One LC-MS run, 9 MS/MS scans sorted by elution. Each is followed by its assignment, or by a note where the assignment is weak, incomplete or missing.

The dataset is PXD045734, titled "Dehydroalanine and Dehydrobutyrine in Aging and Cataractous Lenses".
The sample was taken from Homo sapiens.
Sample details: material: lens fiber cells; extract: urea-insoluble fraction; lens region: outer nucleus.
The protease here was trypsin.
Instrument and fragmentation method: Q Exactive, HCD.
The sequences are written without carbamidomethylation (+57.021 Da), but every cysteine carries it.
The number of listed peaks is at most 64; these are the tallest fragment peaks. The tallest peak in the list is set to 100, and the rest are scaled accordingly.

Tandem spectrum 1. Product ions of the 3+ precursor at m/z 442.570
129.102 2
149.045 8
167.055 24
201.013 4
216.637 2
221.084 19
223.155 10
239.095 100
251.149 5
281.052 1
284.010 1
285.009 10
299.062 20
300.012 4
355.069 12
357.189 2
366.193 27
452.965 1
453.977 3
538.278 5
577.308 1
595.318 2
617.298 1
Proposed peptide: HITKDPSDRTR
Conf.: 0.90
Alternatives: none close
Explained intensity: 21%; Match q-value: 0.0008; Protein's organism: Homo sapiens
Marked peaks: 216.64 (y3++), 366.19 (y6++), 538.28 (y9++), 251.15 (b2), 595.32 (b5), 617.30 (y5-NH3), 357.19 (y6-H2O++), 577.31 (b5-H2O), 223.16 (a2)

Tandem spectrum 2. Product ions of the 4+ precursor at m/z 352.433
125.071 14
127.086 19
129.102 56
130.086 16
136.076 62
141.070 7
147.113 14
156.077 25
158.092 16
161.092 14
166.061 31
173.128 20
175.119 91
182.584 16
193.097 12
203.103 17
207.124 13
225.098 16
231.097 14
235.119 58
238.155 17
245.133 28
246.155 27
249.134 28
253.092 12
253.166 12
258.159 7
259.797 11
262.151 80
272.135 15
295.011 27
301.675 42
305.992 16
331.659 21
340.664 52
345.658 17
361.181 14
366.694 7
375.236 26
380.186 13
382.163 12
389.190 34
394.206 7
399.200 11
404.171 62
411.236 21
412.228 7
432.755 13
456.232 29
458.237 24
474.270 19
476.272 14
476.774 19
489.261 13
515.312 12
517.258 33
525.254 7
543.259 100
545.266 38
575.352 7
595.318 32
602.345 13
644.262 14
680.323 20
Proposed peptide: SCRLIPHSGSHR
Conf.: 0.99
Alternatives: none close
Explained intensity: 33%; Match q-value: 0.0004; Protein's organism: Homo sapiens
Marked peaks: 175.12 (y1), 456.23 (y4), 543.26 (y5), 272.14 (y5++), 680.32 (y6), 340.66 (y6++), 389.19 (y7++), 259.80 (y7+++), 404.17 (b3), 517.26 (b4), 158.09 (y1-NH3), 525.25 (y5-H2O), 331.66 (y6-H2O++), 380.19 (y7-H2O++), 489.26 (a4)

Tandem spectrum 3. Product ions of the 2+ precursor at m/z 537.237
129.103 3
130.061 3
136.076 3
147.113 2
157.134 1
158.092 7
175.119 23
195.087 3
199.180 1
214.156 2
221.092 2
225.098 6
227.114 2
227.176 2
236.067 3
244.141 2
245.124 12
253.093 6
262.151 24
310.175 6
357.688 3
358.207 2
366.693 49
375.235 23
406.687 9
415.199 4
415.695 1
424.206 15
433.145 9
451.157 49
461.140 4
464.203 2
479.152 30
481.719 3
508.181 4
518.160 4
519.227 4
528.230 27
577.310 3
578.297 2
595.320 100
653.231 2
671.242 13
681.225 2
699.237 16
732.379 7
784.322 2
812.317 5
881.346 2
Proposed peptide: (-17.03)-QDDHGYISR
Conf.: 0.99
Alternatives: none close
Explained intensity: 89%; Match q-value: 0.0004; Protein's organism: Homo sapiens
Marked peaks: 175.12 (y1), 262.15 (y2), 375.24 (y3), 595.32 (y5), 732.38 (y6), 366.69 (y6++), 424.21 (y7++), 481.72 (y8++), 479.15 (b4), 699.24 (b6), 812.32 (b7), 158.09 (y1-NH3), 244.14 (y2-H2O), 245.12 (y2-NH3), 358.21 (y3-NH3), 577.31 (y5-H2O), 578.30 (y5-NH3), 357.69 (y6-H2O++), 415.20 (y7-H2O++), 415.70 (y7-NH3++), 461.14 (b4-H2O), 518.16 (b5-H2O), 681.23 (b6-H2O), 881.35 (b8-H2O), 451.16 (a4), 671.24 (a6), 784.32 (a7), 528.23 (precursor-H2O++), 195.09 (int(HG)), 221.09 (int(GY)), 225.10 (int(DH-CO)), 253.09 (int(DH)), 136.08 (immonium Y)

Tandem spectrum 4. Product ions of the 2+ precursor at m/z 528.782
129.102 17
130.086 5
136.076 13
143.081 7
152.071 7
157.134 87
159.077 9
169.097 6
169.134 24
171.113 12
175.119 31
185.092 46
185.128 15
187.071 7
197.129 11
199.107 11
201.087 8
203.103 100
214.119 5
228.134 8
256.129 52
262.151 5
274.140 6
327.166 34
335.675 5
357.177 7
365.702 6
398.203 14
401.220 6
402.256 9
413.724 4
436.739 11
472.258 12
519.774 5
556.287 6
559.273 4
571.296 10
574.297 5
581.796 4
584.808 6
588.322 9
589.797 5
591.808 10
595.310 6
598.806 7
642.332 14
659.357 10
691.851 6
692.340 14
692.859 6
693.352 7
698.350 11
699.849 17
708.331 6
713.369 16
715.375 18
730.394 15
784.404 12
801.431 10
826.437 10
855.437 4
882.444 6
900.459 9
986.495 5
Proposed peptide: (+42.01)-AAAAAAGEARR
Conf.: 0.99
Alternatives: none close
Explained intensity: 40%; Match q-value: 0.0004; Protein's organism: Homo sapiens
Marked peaks: 175.12 (y1), 402.26 (y3), 588.32 (y5), 659.36 (y6), 730.39 (y7), 365.70 (y7++), 801.43 (y8), 401.22 (y8++), 436.74 (y9++), 472.26 (y10++), 185.09 (b2), 256.13 (b3), 327.17 (b4), 398.20 (b5), 882.44 (b10), 571.30 (y5-NH3), 642.33 (y6-NH3), 713.37 (y7-NH3), 784.40 (y8-NH3), 855.44 (y9-NH3), 708.33 (b9-H2O), 228.13 (a3), 519.77 (precursor-H2O++), 214.12 (int(AAA))

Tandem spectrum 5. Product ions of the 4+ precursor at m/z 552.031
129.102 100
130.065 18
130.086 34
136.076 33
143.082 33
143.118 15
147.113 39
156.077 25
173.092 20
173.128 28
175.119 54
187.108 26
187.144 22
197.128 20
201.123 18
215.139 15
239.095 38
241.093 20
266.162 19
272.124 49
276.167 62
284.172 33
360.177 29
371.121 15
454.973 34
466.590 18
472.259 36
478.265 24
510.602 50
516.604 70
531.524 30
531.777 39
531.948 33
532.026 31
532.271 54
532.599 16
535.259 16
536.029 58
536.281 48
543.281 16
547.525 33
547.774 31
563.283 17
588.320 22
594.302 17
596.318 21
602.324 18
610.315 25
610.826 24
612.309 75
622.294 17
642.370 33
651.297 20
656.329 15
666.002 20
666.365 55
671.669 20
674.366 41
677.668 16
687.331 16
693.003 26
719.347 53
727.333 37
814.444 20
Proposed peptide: SDRLM(+15.99)SFRPIKMDAQEHK
Conf.: 0.65
Alternatives: SDRLMSFRPIKM(+15.99)DAQEHK (0.25)
Same sequence; the site is what is uncertain.
Protein's organism: Homo sapiens
Marked peaks for the first candidate: 147.11 (y1), 284.17 (y2), 612.31 (y5), 727.33 (y6), 472.26 (b4), 610.32 (b10++), 674.37 (b11++), 129.10 (y1-H2O), 130.09 (y1-NH3), 266.16 (y2-H2O), 594.30 (y5-H2O), 536.03 (precursor-CH4SO++++), 547.53 (precursor-H2O++++), 547.77 (precursor-NH3++++), 536.28 (precursor-CH4SO++++ iso1)

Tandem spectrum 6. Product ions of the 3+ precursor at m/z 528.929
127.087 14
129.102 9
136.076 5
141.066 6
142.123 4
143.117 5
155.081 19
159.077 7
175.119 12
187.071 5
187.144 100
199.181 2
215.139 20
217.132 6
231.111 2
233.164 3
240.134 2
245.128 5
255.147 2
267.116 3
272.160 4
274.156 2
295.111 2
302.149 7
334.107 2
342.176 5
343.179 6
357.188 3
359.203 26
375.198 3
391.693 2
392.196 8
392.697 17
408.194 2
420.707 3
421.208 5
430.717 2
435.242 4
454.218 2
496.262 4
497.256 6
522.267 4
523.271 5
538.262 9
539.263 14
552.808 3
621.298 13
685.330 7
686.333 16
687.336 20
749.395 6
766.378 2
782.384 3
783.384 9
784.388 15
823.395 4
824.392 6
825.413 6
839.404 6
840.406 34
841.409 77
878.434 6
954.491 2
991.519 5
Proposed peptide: GEM(+15.99)FILEKGEYPR
Conf.: 0.90
Alternatives: none close
Explained intensity: 13%; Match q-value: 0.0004; Protein's organism: Homo sapiens
Marked peaks: 175.12 (y1), 621.30 (y5), 749.40 (y6), 375.20 (y6++), 878.43 (y7), 991.52 (y8), 496.26 (y8++), 552.81 (y9++), 187.07 (b2), 334.11 (b3), 255.15 (y2-NH3), 302.15 (y5-H2O++), 430.72 (y7-H2O++), 159.08 (a2), 136.08 (immonium Y)

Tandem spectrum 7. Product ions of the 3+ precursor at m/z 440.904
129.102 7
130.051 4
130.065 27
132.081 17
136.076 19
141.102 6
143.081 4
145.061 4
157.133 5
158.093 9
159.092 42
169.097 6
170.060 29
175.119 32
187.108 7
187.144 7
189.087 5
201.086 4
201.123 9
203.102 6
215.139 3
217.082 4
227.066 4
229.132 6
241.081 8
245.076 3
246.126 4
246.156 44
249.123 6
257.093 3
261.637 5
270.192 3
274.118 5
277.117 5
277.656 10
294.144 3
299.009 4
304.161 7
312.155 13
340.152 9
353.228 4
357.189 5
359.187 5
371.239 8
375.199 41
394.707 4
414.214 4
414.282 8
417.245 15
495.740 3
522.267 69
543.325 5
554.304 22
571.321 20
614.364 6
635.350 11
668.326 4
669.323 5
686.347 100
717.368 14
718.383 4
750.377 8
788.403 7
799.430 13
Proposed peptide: RLTAEDLFEAR
Conf.: 0.99
Alternatives: none close
Explained intensity: 54%; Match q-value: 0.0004; Protein's organism: Homo sapiens
Marked peaks: 175.12 (y1), 246.16 (y2), 375.20 (y3), 522.27 (y4), 261.64 (y4++), 635.35 (y5), 750.38 (y6), 270.19 (b2), 371.24 (b3), 571.32 (b5), 686.35 (b6), 799.43 (b7), 158.09 (y1-NH3), 229.13 (y2-NH3), 357.19 (y3-H2O), 353.23 (b3-H2O), 669.32 (b6-NH3), 543.33 (a5), 187.14 (int(LT-CO)), 201.09 (int(AE)), 215.14 (int(LT)), 217.08 (int(ED-CO)), 227.07 (int(ED-H2O)), 245.08 (int(ED)), 249.12 (int(FE-CO)), 277.12 (int(FE))

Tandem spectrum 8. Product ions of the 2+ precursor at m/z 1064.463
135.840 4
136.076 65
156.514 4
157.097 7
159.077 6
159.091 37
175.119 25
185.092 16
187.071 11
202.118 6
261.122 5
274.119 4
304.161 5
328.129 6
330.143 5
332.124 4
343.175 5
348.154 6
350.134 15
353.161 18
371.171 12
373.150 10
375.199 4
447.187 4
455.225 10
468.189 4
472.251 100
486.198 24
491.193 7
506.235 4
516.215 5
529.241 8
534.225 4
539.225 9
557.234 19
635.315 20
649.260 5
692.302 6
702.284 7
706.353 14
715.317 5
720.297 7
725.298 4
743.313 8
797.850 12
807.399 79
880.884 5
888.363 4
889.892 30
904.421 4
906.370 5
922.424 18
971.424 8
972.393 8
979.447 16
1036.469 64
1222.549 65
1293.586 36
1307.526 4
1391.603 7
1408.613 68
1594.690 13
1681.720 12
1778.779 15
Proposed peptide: not identified

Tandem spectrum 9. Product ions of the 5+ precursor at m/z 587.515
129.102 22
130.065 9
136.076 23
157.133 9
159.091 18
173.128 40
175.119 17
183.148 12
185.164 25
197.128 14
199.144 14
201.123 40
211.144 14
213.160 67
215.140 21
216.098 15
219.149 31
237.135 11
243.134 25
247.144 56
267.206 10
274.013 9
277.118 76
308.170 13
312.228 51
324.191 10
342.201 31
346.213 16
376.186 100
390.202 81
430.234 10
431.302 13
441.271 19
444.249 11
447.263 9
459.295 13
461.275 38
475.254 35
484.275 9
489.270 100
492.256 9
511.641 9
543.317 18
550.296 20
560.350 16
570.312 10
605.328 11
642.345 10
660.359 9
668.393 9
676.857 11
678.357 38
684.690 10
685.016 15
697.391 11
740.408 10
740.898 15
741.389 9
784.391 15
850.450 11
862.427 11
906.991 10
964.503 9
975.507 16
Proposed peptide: VHALEQVSQELETQLRMHLESKATR
Conf.: 0.90
Alternatives: none close
Explained intensity: 8%; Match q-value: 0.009; Protein's organism: Homo sapiens
Marked peaks: 175.12 (y1), 850.45 (y14++), 906.99 (y15++), 237.14 (b2), 308.17 (b3), 550.30 (b5), 678.36 (b6)